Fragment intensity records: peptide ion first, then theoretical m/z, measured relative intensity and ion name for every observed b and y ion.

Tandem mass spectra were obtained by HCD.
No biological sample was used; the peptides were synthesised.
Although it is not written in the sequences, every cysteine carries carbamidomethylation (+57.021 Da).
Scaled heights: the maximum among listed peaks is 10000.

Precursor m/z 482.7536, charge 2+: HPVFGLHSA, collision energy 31
177.087  2600 y2; 235.119  5698 b2; 314.146  5601 y3; 326.184  800 b6²⁺; 394.714  3201 b7²⁺; 414.224  2600 y8²⁺; 438.230  2200 b8²⁺; 484.251  1400 y5; 538.277  1000 b5; 631.320  4900 y6;
651.361  10000 b6; 730.388  3201 y7; 827.441  7002 y8

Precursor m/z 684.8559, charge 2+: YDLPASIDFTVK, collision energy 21
147.113  100 y1; 279.098  3201 b2; 347.229  100 y3; 392.182  3401 b3; 489.269  7300 y9²⁺; 494.297  200 y4; 545.811  4900 y10²⁺; 560.271  300 b5; 609.324  400 y5; 647.304  200 b6;
722.408  400 y6; 760.388  100 b7; 809.440  900 y7; 880.477  1000 y8; 977.530  10000 y9; 1090.614  700 y10; 1205.641  200 y11

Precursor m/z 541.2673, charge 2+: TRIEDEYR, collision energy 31
175.119  2500 y1; 258.156  700 b2; 338.182  10000 y2; 371.240  200 b3; 467.225  5400 y3; 490.743  600 y7²⁺; 500.283  1300 b4; 582.252  1600 y4; 615.310  8301 b5; 711.294  2000 y5;
744.352  7998 b6; 824.378  4299 y6; 907.416  1600 b7

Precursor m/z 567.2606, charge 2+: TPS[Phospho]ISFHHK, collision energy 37
147.113  7402 y1; 199.108  7598 b2; 284.172  10000 y2; 328.169  900 y5²⁺; 366.106  1000 b3; 421.231  3899 y3; 568.299  2100 y4; 655.331  7700 y5; 768.415  3201 y6

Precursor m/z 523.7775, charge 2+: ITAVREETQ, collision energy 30
147.076  2400 y1; 215.139  3201 b2; 248.124  1200 y2; 286.176  200 b3; 450.743  200 b8²⁺; 467.235  300 y8²⁺; 541.346  200 b5; 662.310  1200 y5; 761.379  2000 y6; 799.431  1200 b7;
832.416  10000 y7; 900.479  1600 b8; 933.464  5801 y8

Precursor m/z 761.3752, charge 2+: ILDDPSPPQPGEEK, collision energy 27
147.113  500 y1; 227.175  5601 b2; 276.155  1100 y2; 342.202  2100 b3; 405.198  100 y3; 441.222  3000 y8²⁺; 457.229  5498 b4; 462.219  400 y4; 484.738  300 y9²⁺; 533.264  3401 y10²⁺;
554.282  700 b5; 559.272  10000 y5; 590.778  800 y11²⁺; 641.314  2300 b6; 648.291  200 y12²⁺; 687.331  200 y6; 704.833  600 y13²⁺; 738.367  200 b7; 784.384  1300 y7; 881.436  8999 y8;
963.478  2100 b9; 968.468  1700 y9; 1065.521  8101 y10; 1180.548  1400 y11; 1246.595  200 b12; 1295.575  3501 y12; 1375.638  100 b13; 1408.659  200 y13

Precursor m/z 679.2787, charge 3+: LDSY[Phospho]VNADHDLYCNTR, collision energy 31
175.119  2500 y1; 229.118  5801 b2; 539.740  2400 y8²⁺; 550.240  2400 y4; 632.772  2100 y10²⁺; 689.794  3799 y11²⁺; 713.304  3101 y5; 739.328  5801 y12²⁺; 826.388  3301 y6; 860.843  3101 y13²⁺;
904.359  10000 y14²⁺; 941.415  3501 y7; 961.872  7202 y15²⁺; 1078.474  1200 y8; 1095.414  700 b9; 1193.500  2100 y9; 1378.580  1000 y11

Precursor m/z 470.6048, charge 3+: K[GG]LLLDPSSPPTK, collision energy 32
147.113  1200 y1; 221.637  600 y4²⁺; 248.160  600 y2; 265.153  300 y5²⁺; 345.213  2400 y3; 356.229  3000 b2; 357.195  5801 y7²⁺; 414.709  100 y8²⁺; 442.266  10000 y4; 469.313  8599 b3;
471.251  1100 y9²⁺; 529.298  5298 y5; 582.397  2300 b4; 584.335  800 y11²⁺; 616.330  4900 y6; 697.424  5298 b5; 713.383  5898 y7; 828.410  800 y8; 941.494  300 y9

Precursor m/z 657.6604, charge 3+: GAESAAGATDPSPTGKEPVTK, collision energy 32
129.066  4199 b2; 147.113  1000 y1; 248.160  2800 y2; 258.108  2000 b3; 345.140  1801 b4; 347.229  100 y3; 416.178  2700 b5; 430.248  200 y8²⁺; 444.282  3401 y4; 478.774  3701 y9²⁺;
487.215  1200 b6; 522.290  1000 y10²⁺; 544.236  300 b7; 570.817  10000 y11²⁺; 573.324  500 y5; 615.273  100 b8; 628.330  1500 y12²⁺; 678.854  2200 y13²⁺; 701.419  200 y6; 714.372  1801 y14²⁺;
742.883  7798 y15²⁺; 758.441  900 y7; 778.402  6602 y16²⁺; 813.920  2400 y17²⁺; 857.436  2500 y18²⁺; 859.488  500 y8; 921.958  400 y19²⁺; 956.541  3401 y9; 1043.573  900 y10; 1140.626  5601 y11;
1255.653  600 y12; 1356.701  300 y13

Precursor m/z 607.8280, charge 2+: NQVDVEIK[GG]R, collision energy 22
175.119  1600 y1; 243.109  8501 b2; 342.177  3000 b3; 417.257  900 y2; 457.204  1300 b4; 486.777  400 y7²⁺; 530.341  1300 y3; 550.807  1400 y8²⁺; 556.273  1100 b5; 659.383  3201 y4;
685.315  400 b6; 758.452  2100 y5; 798.399  300 b7; 873.479  10000 y6; 972.547  8599 y7; 1040.537  400 b8